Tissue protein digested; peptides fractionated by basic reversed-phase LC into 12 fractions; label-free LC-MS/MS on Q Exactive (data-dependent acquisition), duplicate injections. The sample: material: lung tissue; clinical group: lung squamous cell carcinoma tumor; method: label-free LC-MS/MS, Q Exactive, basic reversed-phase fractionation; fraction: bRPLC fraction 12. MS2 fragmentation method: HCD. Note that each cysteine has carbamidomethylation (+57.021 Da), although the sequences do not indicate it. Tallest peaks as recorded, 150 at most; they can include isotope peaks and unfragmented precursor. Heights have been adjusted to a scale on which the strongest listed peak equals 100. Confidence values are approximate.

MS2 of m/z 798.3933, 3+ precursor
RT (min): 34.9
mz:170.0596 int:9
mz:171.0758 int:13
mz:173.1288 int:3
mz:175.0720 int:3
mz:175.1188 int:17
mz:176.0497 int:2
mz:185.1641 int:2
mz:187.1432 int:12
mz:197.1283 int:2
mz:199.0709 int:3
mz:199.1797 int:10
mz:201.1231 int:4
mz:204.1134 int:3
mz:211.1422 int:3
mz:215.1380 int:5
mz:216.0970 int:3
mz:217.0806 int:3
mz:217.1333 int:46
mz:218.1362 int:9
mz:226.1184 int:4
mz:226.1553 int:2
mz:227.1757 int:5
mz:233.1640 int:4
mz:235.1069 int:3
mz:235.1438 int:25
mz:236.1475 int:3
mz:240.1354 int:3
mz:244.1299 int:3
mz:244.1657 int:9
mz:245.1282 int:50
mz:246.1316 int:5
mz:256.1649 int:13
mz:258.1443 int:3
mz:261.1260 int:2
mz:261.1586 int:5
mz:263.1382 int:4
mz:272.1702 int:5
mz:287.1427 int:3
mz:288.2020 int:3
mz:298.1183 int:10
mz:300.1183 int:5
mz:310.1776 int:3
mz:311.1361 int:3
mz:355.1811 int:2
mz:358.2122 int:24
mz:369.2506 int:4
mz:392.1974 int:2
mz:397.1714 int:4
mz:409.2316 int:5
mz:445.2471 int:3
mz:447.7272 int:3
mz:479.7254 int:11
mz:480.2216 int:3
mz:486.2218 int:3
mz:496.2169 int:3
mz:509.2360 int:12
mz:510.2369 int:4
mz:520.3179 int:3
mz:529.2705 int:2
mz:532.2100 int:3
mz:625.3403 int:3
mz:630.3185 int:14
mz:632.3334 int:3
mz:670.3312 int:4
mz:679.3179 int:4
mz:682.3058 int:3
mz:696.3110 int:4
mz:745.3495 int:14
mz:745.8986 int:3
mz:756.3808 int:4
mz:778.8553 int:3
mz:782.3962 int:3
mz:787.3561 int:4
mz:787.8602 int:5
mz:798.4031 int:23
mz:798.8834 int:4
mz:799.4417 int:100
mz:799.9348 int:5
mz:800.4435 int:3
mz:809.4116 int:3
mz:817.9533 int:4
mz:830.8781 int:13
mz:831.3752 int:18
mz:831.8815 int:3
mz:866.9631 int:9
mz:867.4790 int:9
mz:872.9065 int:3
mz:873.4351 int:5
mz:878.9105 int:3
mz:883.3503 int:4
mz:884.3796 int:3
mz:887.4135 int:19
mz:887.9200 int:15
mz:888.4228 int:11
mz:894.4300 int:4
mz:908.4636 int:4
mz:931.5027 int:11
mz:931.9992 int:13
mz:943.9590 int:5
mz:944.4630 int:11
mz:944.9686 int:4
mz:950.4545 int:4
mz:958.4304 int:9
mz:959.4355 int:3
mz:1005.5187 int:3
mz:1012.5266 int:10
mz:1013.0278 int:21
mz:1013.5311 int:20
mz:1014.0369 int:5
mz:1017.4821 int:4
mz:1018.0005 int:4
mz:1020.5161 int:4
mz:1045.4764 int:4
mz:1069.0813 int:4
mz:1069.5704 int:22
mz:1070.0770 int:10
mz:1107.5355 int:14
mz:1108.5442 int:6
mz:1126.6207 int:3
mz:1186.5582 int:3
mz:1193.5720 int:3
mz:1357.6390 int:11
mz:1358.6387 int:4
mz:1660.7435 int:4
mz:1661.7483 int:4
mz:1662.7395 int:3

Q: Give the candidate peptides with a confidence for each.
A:
#1 VYPFIISSESYSFKDTSTGHK (confidence 99%)

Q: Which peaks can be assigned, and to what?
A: 245.13 (b2-18) | 235.14 (a2) | 358.21 (int(PFI)) | 887.41 (y16^2) | 831.38 (y15^2 13C) | 887.92 (y16^2 13C) | 745.35 (y7) | 630.32 (y6) | 1107.54 (y10) | 830.88 (y15^2) | 944.46 (y17^2 13C) | 1357.64 (y12) | 888.42 (y16^2 13C2) | 1108.54 (y10 13C) | 873.44 (y8) | 943.96 (y17^2) | 787.86 (y14^2 13C) | 246.13 (b2-18 13C) | 679.32 (y12^2) | 1018.00 (b18-18^2) | 263.14 (b2) | 1020.52 (y9) | 1661.75 (y15 13C) | 1017.48 (y18^2) | 944.97 (y17^2 13C2) | 1660.74 (y15) | 787.36 (y14^2) | 1358.64 (y12 13C) | 878.91 (y16-17^2) | 778.86 (y14-17^2) | 1662.74 (y15 13C2) | 831.88 (y15^2 13C2) | 236.15 (a2 13C) | 529.27 (y5)

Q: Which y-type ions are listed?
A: y5, y6, y7, y8, y9, y10, y12, y14, y15, y16, y17 and y18.